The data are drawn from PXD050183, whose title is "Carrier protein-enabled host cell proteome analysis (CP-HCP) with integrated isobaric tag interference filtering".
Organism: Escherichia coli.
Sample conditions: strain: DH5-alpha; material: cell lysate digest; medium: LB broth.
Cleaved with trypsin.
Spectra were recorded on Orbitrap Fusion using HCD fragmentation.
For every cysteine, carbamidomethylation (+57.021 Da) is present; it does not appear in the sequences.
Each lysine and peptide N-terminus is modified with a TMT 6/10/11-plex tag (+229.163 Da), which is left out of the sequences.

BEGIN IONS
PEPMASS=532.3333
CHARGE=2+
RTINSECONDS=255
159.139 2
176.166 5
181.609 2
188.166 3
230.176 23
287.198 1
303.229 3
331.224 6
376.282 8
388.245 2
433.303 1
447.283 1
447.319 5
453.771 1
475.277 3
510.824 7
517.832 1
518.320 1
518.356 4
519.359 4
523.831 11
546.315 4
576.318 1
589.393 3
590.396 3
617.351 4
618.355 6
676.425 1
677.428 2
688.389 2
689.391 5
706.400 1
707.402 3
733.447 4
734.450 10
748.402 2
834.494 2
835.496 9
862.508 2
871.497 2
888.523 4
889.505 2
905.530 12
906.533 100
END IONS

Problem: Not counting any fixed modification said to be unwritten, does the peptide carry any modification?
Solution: No reportable modification.

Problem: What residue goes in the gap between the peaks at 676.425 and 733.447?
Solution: Measured gap 57.022 versus residue mass 57.021: a match to glycine (G).

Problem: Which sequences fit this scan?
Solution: TGSAAAK (near certain)

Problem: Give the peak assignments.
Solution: y(1) (376.282), y(2) (447.319), y(3) (518.356), y(4) (589.393), y(5) (676.425), y(6) (733.447), b(1) (331.224), b(2) (388.245), b(3) (475.277), b(4) (546.315), b(5) (617.351), b(6) (688.389), a(1) (303.229), a(3) (447.283), a(4) (518.320)

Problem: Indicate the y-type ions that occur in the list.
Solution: y1, y2, y3, y4, y5 and y6.

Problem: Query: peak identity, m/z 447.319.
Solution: The signal at m/z 447.319 is annotated y(2): the last 2 residues (AK), charge 1+.